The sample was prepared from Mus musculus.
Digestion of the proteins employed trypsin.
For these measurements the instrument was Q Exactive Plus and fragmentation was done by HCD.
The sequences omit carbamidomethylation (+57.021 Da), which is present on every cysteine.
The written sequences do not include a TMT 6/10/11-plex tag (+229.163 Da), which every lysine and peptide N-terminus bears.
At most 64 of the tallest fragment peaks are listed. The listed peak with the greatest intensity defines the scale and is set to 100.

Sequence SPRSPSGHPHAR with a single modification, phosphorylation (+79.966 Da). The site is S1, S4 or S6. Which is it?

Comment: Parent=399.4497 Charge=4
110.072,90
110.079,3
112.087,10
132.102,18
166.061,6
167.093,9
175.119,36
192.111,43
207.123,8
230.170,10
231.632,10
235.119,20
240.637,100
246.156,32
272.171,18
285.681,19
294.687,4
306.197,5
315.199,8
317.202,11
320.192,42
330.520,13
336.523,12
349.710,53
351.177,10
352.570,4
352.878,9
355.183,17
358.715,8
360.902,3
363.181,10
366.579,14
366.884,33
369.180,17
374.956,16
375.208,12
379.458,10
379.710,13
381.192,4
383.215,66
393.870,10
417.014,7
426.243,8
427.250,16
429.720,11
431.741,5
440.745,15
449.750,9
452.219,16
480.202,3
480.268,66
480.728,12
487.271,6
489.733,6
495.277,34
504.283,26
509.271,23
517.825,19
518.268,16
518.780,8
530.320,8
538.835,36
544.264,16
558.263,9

Looking at b4^2 at 369.180, y7^2 at 381.192 and y8^2 at 429.720, the match is with S4, not with S6. The ion evidence from b3^2 at 285.681 and b1 at 317.202 matches a modified S4 and not a modification on S1. Localized to S4: SPRS(ph)PSGHPHAR.

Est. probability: 98%
Fragment assignments: 110.072 -> imm. H, 112.087 -> imm. R-NH3, 175.119 -> y1, 192.111 -> y3^2, 207.123 -> internal HP-CO, 230.170 -> intact tag, 235.119 -> internal HP, 240.637 -> y4^2, 246.156 -> y2, 285.681 -> b3^2, 317.202 -> b1, 320.192 -> b4-H3PO4^2, 369.180 -> b4^2, 374.956 -> parent-H3PO4^4, 375.208 -> parent-H3PO4^4 13C, 381.192 -> y7^2, 383.215 -> y3, 429.720 -> y8^2, 440.745 -> b7-H3PO4^2, 452.219 -> b6-H2O^2, 480.268 -> y4, 480.728 -> b7-H2O^2, 489.733 -> b7^2, 509.271 -> b8-H3PO4^2, 558.263 -> b8^2